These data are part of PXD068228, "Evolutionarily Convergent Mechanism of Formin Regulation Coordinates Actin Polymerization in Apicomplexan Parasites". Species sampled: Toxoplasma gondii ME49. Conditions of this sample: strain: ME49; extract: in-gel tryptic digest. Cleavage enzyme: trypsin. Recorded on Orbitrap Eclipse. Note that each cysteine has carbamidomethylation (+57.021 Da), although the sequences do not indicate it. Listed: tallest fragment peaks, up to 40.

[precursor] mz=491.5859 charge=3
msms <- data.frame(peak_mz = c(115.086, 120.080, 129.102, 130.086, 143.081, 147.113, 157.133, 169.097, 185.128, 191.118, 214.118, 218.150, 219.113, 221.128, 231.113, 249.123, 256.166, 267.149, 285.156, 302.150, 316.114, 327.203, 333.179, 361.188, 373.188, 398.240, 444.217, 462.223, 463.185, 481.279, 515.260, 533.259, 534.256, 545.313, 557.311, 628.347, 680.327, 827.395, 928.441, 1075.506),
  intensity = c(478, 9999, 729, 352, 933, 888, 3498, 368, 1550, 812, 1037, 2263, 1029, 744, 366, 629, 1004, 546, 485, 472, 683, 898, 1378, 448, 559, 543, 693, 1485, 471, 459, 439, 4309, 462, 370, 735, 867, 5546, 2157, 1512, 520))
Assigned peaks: y1 147.113, y2 218.150, y3 333.179, y4 462.223, y5 533.259, y6 680.327, y7 827.395, y8 928.441, y9 1075.506, b2 185.128, b3 256.166, b4 327.203, b5 398.240, b6 545.313, y1-H2O 129.102, y1-NH3 130.086, b7-H2O 628.347, a2 157.133, int. AA-CO 115.086, int. AA 143.081, int. AF-CO 191.118, int. AAA 214.118, int. AF 219.113, int. FT-CO 221.128, int. FT-H2O 231.113, int. FT 249.123, int. AED 316.114, int. AAAF 361.188, int. FAED 463.185, Imm-F 120.080
Shortlist:
1. ALAAAFTFFAEDAK [99%]
PTMs: none | Elemental formula: C70H101N15O20 | Theoretical neutral mass: 1471.7347 Da | Mass error: +0.8 ppm | Share of listed intensity explained: 90% | Cleavages seen: 12 of 13 | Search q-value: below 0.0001 | Protein: Ribosomal L1p/L10e family protein (TGME49_314750, A0A125YLK2) | Residues: 310-323 | Species: Toxoplasma gondii | Measured neutral mass: 1471.736 Da | Residues whose order the peaks leave open: A1-L2